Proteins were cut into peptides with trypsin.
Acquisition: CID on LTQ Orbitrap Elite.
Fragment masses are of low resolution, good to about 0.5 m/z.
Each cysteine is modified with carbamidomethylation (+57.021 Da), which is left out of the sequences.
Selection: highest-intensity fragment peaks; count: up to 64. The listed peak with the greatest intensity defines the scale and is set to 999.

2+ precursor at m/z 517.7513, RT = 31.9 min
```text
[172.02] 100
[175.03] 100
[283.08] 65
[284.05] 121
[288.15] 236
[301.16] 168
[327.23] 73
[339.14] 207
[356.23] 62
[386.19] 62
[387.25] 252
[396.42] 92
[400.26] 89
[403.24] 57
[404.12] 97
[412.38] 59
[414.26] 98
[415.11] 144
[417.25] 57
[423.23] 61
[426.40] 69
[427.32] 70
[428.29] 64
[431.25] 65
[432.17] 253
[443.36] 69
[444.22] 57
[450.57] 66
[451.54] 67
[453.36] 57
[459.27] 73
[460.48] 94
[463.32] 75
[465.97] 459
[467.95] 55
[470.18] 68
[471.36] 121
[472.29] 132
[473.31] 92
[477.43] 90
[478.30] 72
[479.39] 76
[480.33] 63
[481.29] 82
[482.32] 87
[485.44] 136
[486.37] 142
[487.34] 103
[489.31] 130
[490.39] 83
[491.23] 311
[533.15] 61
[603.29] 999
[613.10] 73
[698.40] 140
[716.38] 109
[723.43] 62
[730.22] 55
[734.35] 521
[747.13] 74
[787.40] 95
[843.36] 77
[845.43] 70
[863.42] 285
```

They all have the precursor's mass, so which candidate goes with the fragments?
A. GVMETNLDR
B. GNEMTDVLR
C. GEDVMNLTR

B.

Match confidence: 0.95
What each peak is: b2+ (172.02), y1+ (175.03), b3-H2O+ (283.08), b3-NH3+ (284.05), y2+ (288.15), b3+ (301.16), y3+ (387.25), a4+ (404.12), b4-NH3+ (415.11), b4+ (432.17), y8++ (489.31), b5+ (533.15), y5+ (603.29), y6-H2O+ (716.38), b7-NH3+ (730.22), y6+ (734.35), b7+ (747.13), b8-NH3+ (843.36), y7-H2O+ (845.43), y7+ (863.42)